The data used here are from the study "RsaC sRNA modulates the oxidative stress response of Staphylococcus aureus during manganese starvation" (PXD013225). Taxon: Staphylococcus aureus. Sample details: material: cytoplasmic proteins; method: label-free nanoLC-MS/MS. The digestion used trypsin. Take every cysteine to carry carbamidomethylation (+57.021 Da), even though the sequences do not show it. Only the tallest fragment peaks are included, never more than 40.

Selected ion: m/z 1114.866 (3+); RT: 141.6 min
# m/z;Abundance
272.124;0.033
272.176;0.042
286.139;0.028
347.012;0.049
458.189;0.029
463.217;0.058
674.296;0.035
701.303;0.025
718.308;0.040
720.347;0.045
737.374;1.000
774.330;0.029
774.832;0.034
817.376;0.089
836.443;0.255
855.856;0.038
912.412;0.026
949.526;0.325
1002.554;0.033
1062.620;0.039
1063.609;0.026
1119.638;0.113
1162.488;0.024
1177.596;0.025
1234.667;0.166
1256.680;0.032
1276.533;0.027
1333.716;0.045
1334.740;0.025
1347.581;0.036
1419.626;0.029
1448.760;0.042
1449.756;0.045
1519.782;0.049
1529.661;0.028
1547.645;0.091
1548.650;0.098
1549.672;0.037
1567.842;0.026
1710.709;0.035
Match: WIDSSEVTDENAAEYLADVDGILVPGGFGFR (confident)
Matched intensity: 85%
Bonds covered: 16 of 30
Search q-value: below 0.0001
From protein: CTP synthase (pyrG, P65923)
Peak annotations:
m/z 272.124: internal AAE
m/z 272.176: a2
m/z 286.139: internal ADV
m/z 463.217: internal YLAD
m/z 718.308: b6
m/z 720.347: y7-NH3
m/z 737.374: y7
m/z 817.376: b7
m/z 836.443: y8
m/z 949.526: y9
m/z 1062.620: y10
m/z 1119.638: y11
m/z 1162.488: b10
m/z 1234.667: y12
m/z 1276.533: b11
m/z 1333.716: y13
m/z 1347.581: b12
m/z 1448.760: y14
m/z 1449.756: y14 iso1
m/z 1519.782: y15
m/z 1529.661: b14-H2O
m/z 1547.645: b14
m/z 1548.650: b14 iso1
m/z 1710.709: b15